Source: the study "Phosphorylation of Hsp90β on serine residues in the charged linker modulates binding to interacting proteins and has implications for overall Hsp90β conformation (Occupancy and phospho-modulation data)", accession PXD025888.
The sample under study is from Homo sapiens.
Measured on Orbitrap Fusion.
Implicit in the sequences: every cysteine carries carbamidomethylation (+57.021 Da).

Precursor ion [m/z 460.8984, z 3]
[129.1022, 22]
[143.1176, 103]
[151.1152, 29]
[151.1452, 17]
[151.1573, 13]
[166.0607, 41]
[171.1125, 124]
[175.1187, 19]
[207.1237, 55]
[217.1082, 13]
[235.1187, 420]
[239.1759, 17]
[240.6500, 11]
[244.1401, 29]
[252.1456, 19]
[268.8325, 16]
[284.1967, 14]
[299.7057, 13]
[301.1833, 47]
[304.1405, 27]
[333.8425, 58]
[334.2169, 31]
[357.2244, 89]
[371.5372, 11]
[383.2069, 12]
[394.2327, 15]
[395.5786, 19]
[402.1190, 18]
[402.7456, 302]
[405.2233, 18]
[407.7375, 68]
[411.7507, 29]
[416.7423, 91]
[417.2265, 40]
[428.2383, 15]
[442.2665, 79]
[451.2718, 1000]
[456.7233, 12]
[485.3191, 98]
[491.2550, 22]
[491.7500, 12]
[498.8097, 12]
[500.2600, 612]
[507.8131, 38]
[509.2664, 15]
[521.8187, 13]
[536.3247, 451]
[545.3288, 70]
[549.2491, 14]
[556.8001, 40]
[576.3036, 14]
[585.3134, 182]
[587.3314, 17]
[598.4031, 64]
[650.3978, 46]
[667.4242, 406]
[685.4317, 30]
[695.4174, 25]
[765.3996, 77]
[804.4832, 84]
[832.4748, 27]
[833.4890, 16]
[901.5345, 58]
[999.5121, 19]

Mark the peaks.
{"y1": 175.12, "y8++": 549.25, "b2": 171.11, "b3": 284.20, "y2-H3PO4": 244.14, "y3-H3PO4": 357.22, "y4-H3PO4": 485.32, "y5-H3PO4": 598.40, "y5-H3PO4++": 299.71, "y6-H3PO4": 765.40, "y6-H3PO4++": 383.21, "y8-H3PO4": 999.51, "y8-H3PO4++": 500.26, "y9-H3PO4++": 556.80, "y10-H3PO4++": 585.31, "b6-H3PO4": 587.33, "a2": 143.12, "precursor-H3PO4+++": 428.24, "int PHS[+79.9663]": 402.12, "int GLPH": 405.22}

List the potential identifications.
  IGLPHS[+79.9663]IKLS[+79.9663]R - confident

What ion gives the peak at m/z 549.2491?
At m/z 549.2491 the ion is y8++, which denotes the last 8 residues (PHSIKLSR), charge 2+.